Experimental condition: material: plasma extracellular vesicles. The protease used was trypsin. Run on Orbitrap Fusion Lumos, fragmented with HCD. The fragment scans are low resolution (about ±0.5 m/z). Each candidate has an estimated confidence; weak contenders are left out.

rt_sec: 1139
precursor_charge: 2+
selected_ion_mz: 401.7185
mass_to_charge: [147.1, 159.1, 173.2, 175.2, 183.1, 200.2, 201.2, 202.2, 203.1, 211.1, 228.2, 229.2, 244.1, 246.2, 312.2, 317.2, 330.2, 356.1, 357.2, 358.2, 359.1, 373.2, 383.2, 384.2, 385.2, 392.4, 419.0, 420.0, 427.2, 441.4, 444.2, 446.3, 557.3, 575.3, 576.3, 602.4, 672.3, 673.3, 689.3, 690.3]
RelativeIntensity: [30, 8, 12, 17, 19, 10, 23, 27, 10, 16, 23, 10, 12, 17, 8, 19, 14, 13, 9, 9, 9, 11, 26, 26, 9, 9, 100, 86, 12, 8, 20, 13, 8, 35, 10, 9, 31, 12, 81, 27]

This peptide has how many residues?
It contains 7 residues.

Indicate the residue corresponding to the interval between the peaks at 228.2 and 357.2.
Gap 129.0: glutamate (E), residue mass 129.0.

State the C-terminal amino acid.
Lysine, written K.

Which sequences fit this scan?
LNEEAVK (high)

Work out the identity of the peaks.
y1 at 147.1, a2 at 200.2, b2-17 at 211.1, b2 at 228.2, y2 at 246.2, y3 at 317.2, b3 at 357.2, y4 at 446.3, y5 at 575.3, y5 M+1 at 576.3, y6-17 at 672.3, y6-17 M+1 at 673.3, y6 at 689.3, y6 M+1 at 690.3

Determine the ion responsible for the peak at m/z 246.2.
The ion at m/z 246.2 is y2, corresponding to the last 2 residues (VK), charge 1+.

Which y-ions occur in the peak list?
y1, y2, y3, y4, y5 and y6.

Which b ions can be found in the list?
b2 and b3.

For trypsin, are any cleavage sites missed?
Count: 0.